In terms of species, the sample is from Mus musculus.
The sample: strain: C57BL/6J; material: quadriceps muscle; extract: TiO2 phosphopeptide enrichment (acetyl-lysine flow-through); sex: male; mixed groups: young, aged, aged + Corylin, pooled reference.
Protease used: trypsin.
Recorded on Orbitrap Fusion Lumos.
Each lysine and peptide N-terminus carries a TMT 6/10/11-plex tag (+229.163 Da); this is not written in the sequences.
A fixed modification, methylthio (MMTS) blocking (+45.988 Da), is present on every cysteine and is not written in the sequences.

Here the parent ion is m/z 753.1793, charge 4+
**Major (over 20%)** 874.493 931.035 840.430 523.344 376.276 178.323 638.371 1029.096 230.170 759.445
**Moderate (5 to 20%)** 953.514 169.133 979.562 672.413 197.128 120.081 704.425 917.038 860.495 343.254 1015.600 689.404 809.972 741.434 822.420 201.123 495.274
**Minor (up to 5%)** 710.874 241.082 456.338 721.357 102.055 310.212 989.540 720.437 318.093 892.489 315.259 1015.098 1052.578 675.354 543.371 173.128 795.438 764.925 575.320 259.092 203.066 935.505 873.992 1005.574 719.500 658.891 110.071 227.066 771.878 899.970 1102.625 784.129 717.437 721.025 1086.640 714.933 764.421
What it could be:
1) ILSESPPPARLDIQ[Deamidated]LPVISDDFK | 98%
Modified residues: deamidation on Q14; Theoretical neutral mass: 3008.6840 Da; Mass error: +1.4 ppm; Bond coverage: 14 of 22; Organism: Mus musculus; Neutral mass: 3008.688 Da; Residues the ladder does not order: P6-I13, S19-D20
Peak labels:
E immonium: 102.055
F immonium: 120.081
internal PV-CO: 169.133
internal LS-CO: 173.128
internal PV: 197.128
internal LS: 201.123
internal SD: 203.066
tag ion: 230.170
internal LPV: 310.212
a1: 315.259
internal SDD: 318.093
b1: 343.254
y1: 376.276
b2: 456.338
y2: 523.344
b3: 543.371
y8^2: 575.320
y3: 638.371
b4: 672.413
b5-H2O: 741.434
b5: 759.445
b13^2: 809.972
y5-H2O: 822.420
y5: 840.430
b14^2: 874.493
b15^2: 931.035
y6-H2O: 935.505
y6: 953.514
b16^2: 979.562
b17^2: 1029.096
y7: 1052.578